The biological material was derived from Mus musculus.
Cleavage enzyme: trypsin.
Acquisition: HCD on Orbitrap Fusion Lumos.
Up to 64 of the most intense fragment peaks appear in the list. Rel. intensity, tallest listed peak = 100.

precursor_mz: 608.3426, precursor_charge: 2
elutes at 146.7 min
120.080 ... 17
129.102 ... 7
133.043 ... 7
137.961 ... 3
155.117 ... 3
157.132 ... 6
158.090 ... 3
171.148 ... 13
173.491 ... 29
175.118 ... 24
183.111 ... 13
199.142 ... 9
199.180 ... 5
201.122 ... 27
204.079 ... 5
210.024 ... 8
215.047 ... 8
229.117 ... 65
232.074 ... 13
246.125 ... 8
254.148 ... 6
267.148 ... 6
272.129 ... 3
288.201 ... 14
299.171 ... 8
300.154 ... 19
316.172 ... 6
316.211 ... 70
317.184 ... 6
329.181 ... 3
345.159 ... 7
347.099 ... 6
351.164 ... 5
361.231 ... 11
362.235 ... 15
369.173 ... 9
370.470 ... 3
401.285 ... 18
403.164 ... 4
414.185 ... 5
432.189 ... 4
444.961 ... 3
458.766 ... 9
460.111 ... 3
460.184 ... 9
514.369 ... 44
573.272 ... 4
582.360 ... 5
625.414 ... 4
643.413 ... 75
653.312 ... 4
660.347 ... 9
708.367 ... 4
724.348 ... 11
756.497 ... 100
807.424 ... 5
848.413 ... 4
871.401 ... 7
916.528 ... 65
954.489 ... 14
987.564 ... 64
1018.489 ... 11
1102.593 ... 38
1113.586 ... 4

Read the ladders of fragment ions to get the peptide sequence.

Precursor m/z = 608.3426, charge = 2+, neutral mass = 1214.671 Da.

The y-ion series, read from the C-terminus, with a start of 19.018 (water plus a proton):
y1 175.118: +156.100 = R
y2 288.201: +113.083 = L/I
y3 401.285: +113.084 = L/I
y4 514.369: +113.084 = L/I
y5 643.413: +129.044 = E
y6 756.497: +113.084 = L/I
y7 916.528: +160.031 = C(+57.02)
y8 987.564: +71.036 = A
y9 1102.593: +115.029 = D
From the last y ion to the intact peptide (MH+): 113.08 = L/I

b fragments, read from the N-terminus, starting with one proton (1.007):
b2 229.117: +228.110 = possibly D + L/I, or E + V, or M + P
b3 300.154: +71.037 = A
b4 460.184: +160.030 = C(+57.02)
b5 573.272: +113.088 = L/I

Matched peptide: LDAC[+57.0215]LELLIR. Calculated mass: 1214.669 Da. The mass differences alone cannot distinguish L from I.

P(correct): 0.99
Assignments: C(cam) immonium = 133.043; y(1)-NH3 = 158.090; y(1) = 175.118; a(2) = 201.122; int. AC[+57.0215]-CO = 204.079; b(2) = 229.117; int. AC[+57.0215] = 232.074; y(2) = 288.201; b(3) = 300.154; int. AC[+57.0215]L = 345.159; int. DAC[+57.0215] = 347.099; y(3) = 401.285; int. C[+57.0215]LE = 403.164; a(4) = 432.189; y(7)(2+) = 458.766; b(4) = 460.184; y(4) = 514.369; b(5) = 573.272; y(5) = 643.413; y(6) = 756.497; y(7) = 916.528; y(8) = 987.564; y(9) = 1102.593